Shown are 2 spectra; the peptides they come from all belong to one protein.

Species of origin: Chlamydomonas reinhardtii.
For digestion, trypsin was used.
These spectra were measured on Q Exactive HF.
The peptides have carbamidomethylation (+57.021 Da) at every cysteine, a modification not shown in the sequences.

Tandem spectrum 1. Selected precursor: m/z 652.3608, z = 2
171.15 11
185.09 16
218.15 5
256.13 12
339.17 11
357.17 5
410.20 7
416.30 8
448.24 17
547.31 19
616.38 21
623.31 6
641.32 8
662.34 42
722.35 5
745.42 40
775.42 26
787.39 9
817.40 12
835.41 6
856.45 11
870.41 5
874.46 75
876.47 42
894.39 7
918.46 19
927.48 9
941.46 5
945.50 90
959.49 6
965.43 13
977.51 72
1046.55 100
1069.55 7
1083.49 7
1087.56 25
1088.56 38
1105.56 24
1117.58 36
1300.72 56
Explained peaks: 218.15 = y2 +AK, 448.24 = y4 +TE, 547.31 = y5 +V, 662.34 = y6 +D, 775.42 = y7 +I, 876.47 = y8 +T, 977.51 = y9 +T, 1105.56 = y10 +Q, 959.49 = y9-H2O, 1087.56 = y10-H2O, 1088.56 = y10-NH3, 1069.55 = b10-NH3, 171.15 = a2
Top candidate: VVQTTIDVTEAK - 99%

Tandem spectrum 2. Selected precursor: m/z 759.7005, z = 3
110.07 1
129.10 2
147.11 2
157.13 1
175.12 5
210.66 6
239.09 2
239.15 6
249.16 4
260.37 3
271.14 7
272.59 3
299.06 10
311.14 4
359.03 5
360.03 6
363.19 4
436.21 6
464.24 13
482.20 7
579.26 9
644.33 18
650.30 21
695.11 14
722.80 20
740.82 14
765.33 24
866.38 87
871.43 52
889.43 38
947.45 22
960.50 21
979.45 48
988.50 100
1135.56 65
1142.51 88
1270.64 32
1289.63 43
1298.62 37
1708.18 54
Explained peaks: 147.11 = y1 +K, 363.19 = y3 +SE, 464.24 = y4 +T, 579.26 = y5 +D, 650.30 = y6 +A, 765.33 = y7 +D, 866.38 = y8 +T, 979.45 = y9 +I, 1142.51 = y10 +Y, 644.33 = b6, 889.43 = b9 +GST, 988.50 = b10 +V, 1135.56 = b11 +F, 1298.62 = b12 +Y, 129.10 = y1-H2O, 871.43 = b9-H2O, 436.21 = b9-H2O^2+, 1270.64 = a12, 311.14 = internal FY
Top candidate: RATISDGSTVFYITDADTSEK - 99%

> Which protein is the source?
Uncharacterized protein (CHLRE_01g061077v5, A8JCS8).

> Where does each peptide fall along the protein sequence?
RATISDGSTVFYITDADTSEK (109-129), VVQTTIDVTEAK (178-189).

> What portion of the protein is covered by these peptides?
The protein has 273 residues and they cover 33 of them (12%).